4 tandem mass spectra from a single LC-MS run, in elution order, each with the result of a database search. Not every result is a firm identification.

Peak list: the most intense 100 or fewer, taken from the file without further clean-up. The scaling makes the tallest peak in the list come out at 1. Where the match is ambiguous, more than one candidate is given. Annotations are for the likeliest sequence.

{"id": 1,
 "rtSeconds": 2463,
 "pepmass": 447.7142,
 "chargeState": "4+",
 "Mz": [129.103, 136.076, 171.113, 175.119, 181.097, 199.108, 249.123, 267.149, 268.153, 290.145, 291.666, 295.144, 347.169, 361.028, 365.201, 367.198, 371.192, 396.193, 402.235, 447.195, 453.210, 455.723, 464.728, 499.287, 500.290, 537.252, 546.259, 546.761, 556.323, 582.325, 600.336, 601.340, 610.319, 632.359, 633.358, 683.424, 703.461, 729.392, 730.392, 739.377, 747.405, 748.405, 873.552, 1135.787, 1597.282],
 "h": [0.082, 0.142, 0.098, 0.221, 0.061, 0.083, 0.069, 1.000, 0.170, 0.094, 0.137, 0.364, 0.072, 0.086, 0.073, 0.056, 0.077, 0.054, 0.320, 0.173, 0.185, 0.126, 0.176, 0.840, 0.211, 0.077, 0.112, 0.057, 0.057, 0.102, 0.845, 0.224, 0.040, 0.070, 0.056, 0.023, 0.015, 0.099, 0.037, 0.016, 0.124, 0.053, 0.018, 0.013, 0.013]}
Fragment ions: 175.119 is y1, 290.145 is y2, 453.210 is y3, 464.728 is b7^2+, 546.259 is b8^2+, 455.723 is b7-H2O^2+, 537.252 is b8-H2O^2+, 136.076 is Imm-Y, 546.761 is b8^2+ iso1
Candidate peptides:
1. ELERERDYPFYDR | 0.90
Modified residues: none
Error: +0.1 ppm
Residues the ladder does not order: E1-D7, P9-F10
Probably mixed in: FFTPPASK/2 at m/z 447.74, with 295.144 is b2, 396.193 is b3, 402.235 is y4, 499.287 is y5, 600.336 is y6, 747.405 is y7

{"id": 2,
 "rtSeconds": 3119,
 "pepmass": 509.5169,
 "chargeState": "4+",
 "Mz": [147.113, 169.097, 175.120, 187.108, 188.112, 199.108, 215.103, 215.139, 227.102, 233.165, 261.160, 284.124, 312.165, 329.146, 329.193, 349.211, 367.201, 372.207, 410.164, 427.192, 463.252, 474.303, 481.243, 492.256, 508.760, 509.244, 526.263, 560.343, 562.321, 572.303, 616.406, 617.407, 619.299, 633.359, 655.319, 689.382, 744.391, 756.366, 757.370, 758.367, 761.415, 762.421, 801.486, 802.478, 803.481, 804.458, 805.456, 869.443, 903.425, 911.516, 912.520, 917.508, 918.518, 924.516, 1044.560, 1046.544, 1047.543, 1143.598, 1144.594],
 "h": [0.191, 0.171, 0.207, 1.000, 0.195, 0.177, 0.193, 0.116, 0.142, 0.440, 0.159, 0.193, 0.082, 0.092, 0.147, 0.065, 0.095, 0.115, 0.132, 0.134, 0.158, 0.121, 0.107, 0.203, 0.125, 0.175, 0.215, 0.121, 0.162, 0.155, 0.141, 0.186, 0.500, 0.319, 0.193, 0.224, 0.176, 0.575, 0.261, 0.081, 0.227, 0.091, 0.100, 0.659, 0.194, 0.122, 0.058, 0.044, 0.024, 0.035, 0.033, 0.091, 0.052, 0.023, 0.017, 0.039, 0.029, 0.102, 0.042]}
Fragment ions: 147.113 is y1, 349.211 is y3, 463.252 is y4, 562.321 is y5, 633.359 is y6, 761.415 is y7, 917.508 is y9, 1046.544 is y10, 1143.598 is y11, 572.303 is y11^2+, 427.192 is b5, 526.263 is b6, 744.391 is y7-NH3, 372.207 is y7-H2O^2+, 410.164 is b5-NH3, 284.124 is int(PEG), 367.201 is int(PAPT), 762.421 is y7 iso1, 918.518 is y9 iso1, 1047.543 is y10 iso1, 1144.594 is y11 iso1
Candidate peptides:
1. NSGPAVPAPTPEGVQAVNTTK | 0.99
Modified residues: none
Error: +0.2 ppm
Residues the ladder does not order: N1-A5, P7-T10, G13-V14
Probably mixed in: FLTYYPGR/2 at m/z 508.76, with 175.120 is y1, 261.160 is b2, 329.193 is y3, 492.256 is y4, 655.319 is y5, 756.366 is y6

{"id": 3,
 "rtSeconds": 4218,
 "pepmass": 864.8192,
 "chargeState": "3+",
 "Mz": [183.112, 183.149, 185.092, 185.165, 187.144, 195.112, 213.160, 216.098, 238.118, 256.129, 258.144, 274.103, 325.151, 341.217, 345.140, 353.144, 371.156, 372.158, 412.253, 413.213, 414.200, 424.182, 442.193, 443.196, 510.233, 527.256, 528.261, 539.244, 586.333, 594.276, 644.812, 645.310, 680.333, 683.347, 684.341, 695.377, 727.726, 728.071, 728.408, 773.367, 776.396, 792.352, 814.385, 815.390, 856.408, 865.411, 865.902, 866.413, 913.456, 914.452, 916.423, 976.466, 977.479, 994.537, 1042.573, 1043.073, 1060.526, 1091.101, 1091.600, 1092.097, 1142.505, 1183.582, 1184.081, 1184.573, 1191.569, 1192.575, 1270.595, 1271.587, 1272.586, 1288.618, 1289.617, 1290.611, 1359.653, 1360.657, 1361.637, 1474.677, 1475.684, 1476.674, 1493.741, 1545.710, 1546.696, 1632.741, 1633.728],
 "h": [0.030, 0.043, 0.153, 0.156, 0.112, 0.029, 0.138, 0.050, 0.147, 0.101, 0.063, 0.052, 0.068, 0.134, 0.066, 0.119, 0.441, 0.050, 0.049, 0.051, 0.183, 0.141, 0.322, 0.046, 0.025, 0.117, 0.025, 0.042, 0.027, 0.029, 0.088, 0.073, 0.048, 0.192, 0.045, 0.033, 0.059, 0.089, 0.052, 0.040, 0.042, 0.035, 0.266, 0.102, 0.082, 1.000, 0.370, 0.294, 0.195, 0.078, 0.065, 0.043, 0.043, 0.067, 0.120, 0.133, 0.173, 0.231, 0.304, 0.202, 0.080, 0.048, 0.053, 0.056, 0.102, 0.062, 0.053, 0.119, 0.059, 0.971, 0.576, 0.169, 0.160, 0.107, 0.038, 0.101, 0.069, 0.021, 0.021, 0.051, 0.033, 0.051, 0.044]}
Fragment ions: 1042.573 is y19^2+, 1091.101 is y20^2+, 213.160 is b2, 341.217 is b3, 412.253 is b4, 185.165 is a2, 1043.073 is y19^2+ iso1, 1091.600 is y20^2+ iso1, 1092.097 is y20^2+ iso2
Candidate peptides:
1. VLQAPPPDIGNGEVPKELVELHLK | 0.60

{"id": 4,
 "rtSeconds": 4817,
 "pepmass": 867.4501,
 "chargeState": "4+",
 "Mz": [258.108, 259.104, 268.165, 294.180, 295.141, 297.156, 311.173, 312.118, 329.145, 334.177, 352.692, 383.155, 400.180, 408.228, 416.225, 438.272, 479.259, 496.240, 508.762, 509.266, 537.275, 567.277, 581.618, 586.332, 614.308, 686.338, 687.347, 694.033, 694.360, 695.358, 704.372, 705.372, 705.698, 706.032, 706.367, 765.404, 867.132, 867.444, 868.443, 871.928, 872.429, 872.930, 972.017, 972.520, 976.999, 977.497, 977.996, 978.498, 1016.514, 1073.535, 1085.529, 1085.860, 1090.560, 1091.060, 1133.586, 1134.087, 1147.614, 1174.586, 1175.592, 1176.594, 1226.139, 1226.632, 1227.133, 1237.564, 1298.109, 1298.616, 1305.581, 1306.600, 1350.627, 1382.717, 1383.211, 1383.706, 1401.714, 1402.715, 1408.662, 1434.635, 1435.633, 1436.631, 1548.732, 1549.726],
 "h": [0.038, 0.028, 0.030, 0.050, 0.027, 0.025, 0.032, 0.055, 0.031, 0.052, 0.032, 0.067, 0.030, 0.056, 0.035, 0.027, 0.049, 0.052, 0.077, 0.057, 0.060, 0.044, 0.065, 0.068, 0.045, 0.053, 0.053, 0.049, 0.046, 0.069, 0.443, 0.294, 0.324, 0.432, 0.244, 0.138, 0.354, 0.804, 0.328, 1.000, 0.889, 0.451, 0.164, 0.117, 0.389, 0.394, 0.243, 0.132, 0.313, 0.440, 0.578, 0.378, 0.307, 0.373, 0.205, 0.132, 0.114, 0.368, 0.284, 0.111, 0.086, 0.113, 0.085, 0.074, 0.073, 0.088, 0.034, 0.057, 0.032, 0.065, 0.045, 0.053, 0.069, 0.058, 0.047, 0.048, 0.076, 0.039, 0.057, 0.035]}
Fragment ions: 294.180 is y2, 408.228 is y3, 479.259 is y4, 704.372 is y6, 352.692 is y6^2+, 1016.514 is y9, 508.762 is y9^2+, 1073.535 is y10, 537.275 is y10^2+, 1174.586 is y11, 1401.714 is y13, 686.338 is b11^2+, 871.928 is b15^2+, 581.618 is b15^3+, 976.999 is b17^2+, 1090.560 is b19^2+, 1226.139 is b22^2+, 687.347 is y6-NH3, 312.118 is b3-H2O, 867.444 is prec^4+, 259.104 is int(SGN), 297.156 is int(PQA), 438.272 is int(NPLL), 509.266 is y9^2+ iso1, 705.372 is y6 iso1, 872.429 is b15^2+ iso1, 872.930 is b15^2+ iso2, 977.497 is b17^2+ iso1, 977.996 is b17^2+ iso2, 978.498 is b17^2+ iso3, 1091.060 is b19^2+ iso1, 1175.592 is y11 iso1, 1176.594 is y11 iso2, 1226.632 is b22^2+ iso1, 1227.133 is b22^2+ iso2, 1402.715 is y13 iso1
Candidate peptides:
1. AEEERIRMENILSGNPLLNLTGPSQPQANFK | 0.90
Modified residues: none
Error: +1.1 ppm
Residues the ladder does not order: A1-I11, L12-N15, P16-L17, P23-Q25, P26-Q27, F30-K31

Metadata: The sample derives from Mus musculus. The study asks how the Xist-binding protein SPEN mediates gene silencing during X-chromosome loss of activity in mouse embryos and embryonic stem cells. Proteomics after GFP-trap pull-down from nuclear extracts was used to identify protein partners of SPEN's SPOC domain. Experimental condition: material: nuclear extract; extract: GFP-trap immunoprecipitate. Proteins were subjected to digestion with trypsin. Setup: Q Exactive HF-X, HCD.